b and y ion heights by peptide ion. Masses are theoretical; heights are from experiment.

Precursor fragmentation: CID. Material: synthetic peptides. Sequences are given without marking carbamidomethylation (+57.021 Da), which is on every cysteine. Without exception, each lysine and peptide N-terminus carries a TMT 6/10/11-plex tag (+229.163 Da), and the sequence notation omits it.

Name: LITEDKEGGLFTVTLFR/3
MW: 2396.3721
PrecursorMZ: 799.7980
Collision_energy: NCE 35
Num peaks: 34
322.187 2 y2
343.254 55 b1
435.271 3 y3
442.255 3 y7++
456.338 100 b2
536.319 6 y4
555.819 2 y10++
557.386 8 b3
579.860 14 b6++
620.340 2 y11++
635.388 4 y5
644.382 21 b7++
672.892 7 b8++
686.429 28 b4
701.403 18 b9++
736.435 9 y6
757.945 25 b10++
801.456 4 b5
831.479 21 b11++
856.483 22 y13++
882.003 10 b12++
883.504 12 y7
921.004 11 y14++
931.537 11 b13++
971.528 38 y15++
982.061 20 b14++
996.588 4 y8
1028.070 62 y16++
1038.603 7 b15++
1053.609 6 y9
1110.631 26 y10
1112.137 31 b16++
1239.673 7 y11
1596.931 1 y12

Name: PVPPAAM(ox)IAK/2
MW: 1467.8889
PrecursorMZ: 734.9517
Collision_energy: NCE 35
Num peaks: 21
327.223 2 b1
376.276 9 y1
425.257 5 y6++
426.291 98 b2
447.313 7 y2
473.783 1 y7++
522.310 26 y8++
523.344 3 b3
560.397 5 y3
620.397 1 b4
691.434 4 b5
707.432 4 y4
762.471 4 b6
778.469 3 y5
849.507 2 y6
909.507 2 b7
946.559 6 y7
1022.591 3 b8
1043.612 100 y8
1093.628 5 b9
1142.681 2 y9

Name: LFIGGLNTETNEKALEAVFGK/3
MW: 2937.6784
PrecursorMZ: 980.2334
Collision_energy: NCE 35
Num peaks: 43
343.254 25 b1
376.276 13 y1
433.297 29 y2
490.323 54 b2
580.366 62 y3
603.407 43 b3
660.428 17 b4
679.434 36 y4
710.950 44 y9++
717.450 16 b5
750.471 57 y5
775.471 10 y10++
830.534 22 b6
832.493 16 y11++
879.514 41 y6
883.017 59 y12++
938.533 70 b13++
944.577 17 b7
947.538 16 y13++
992.598 30 y7
998.062 17 y14++
1030.593 63 b15++
1045.624 8 b8
1055.083 27 y15++
1063.635 33 y8
1095.115 100 b16++
1111.625 14 y16++
1130.633 51 b17++
1140.136 25 y17++
1168.647 92 y18++
1174.667 19 b9
1180.167 89 b18++
1225.189 81 y19++
1253.702 29 b19++
1275.715 6 b10
1282.212 16 b20++
1298.723 73 y20++
1389.758 11 b11
1420.893 8 y9
1518.800 21 b12
1663.978 3 y11
1765.026 3 y12
1876.058 2 b13

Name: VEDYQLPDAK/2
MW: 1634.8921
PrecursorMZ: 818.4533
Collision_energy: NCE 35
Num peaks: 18
329.239 7 b1
376.276 9 y1
447.313 100 y2
458.281 12 b2
562.340 4 y3
573.308 82 b3
659.393 74 y4
736.371 11 b4
772.477 20 y5
864.430 36 b5
900.535 7 y6
977.514 65 b6
1063.599 66 y7
1074.567 2 b7
1178.625 12 y8
1189.594 87 b8
1260.631 7 b9
1307.668 13 y9

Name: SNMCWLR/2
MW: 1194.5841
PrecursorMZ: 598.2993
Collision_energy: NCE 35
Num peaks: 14
175.119 14 y1
288.203 5 y2
317.202 13 b1
317.660 1 y4++
431.245 21 b2
440.202 7 y6++
474.282 14 y3
562.286 35 b3
634.313 18 y4
722.316 100 b4
765.353 18 y5
879.396 25 y6
908.396 96 b5
1021.480 61 b6

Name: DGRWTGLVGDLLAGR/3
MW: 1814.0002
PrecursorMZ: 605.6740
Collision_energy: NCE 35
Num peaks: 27
175.119 1 y1
279.664 4 b3++
303.178 2 y3
345.197 6 b1
372.703 1 b4++
400.735 2 y8++
416.262 4 y4
423.227 2 b5++
451.738 3 b6++
508.280 9 b7++
529.346 44 y5
558.320 10 b3
586.325 8 b9++
644.373 100 y6
700.380 15 b11++
701.394 18 y7
735.912 30 y14++
744.399 1 b4
756.922 16 b12++
792.441 14 b13++
800.462 8 y8
820.952 6 b14++
913.547 1 y9
970.568 2 y10
1015.552 1 b7
1071.616 1 y11
1257.695 1 y12

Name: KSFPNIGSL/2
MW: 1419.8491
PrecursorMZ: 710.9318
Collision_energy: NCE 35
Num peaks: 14
459.794 2 b4++
503.282 11 y5
516.816 100 b5++
573.358 69 b6++
587.428 11 b1
600.335 14 y6
601.869 75 b7++
645.385 79 b8++
674.460 6 b2
747.404 3 y7
821.529 30 b3
1032.624 9 b5
1145.708 2 b6
1202.730 1 b7

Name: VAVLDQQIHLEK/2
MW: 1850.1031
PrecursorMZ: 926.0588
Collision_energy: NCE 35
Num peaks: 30
329.239 15 b1
376.276 23 y1
400.276 26 b2
498.806 3 y6++
499.344 35 b3
505.318 26 y2
612.428 20 b4
617.361 5 b9++
618.402 28 y3
620.348 2 y8++
673.903 3 b10++
676.890 5 y9++
726.425 6 y10++
727.455 100 b5
738.425 5 b11++
755.461 62 y4
761.943 9 y11++
855.514 15 b6
868.545 29 y5
983.572 35 b7
996.604 10 y6
1096.656 38 b8
1124.662 49 y7
1233.715 23 b9
1239.689 29 y8
1346.799 13 b10
1352.774 26 y9
1451.842 9 y10
1475.842 17 b11
1522.879 17 y11

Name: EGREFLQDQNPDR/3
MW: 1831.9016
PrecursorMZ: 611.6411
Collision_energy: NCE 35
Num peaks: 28
175.119 4 y1
286.671 2 b3++
351.193 3 b4++
359.213 3 b1
387.199 6 y3
416.234 1 b2
424.727 2 b5++
481.269 4 b6++
501.242 4 y4
545.298 4 b7++
566.773 8 y9++
572.335 1 b3
602.812 56 b8++
629.300 32 y5
631.294 4 y10++
666.841 11 b9++
701.378 3 b4
709.345 3 y11++
723.862 34 b10++
737.855 8 y12++
744.327 7 y6
772.389 3 b11++
829.902 100 b12++
872.386 5 y7
961.530 1 b6
985.470 1 y8
1132.538 1 y9
1204.616 1 b8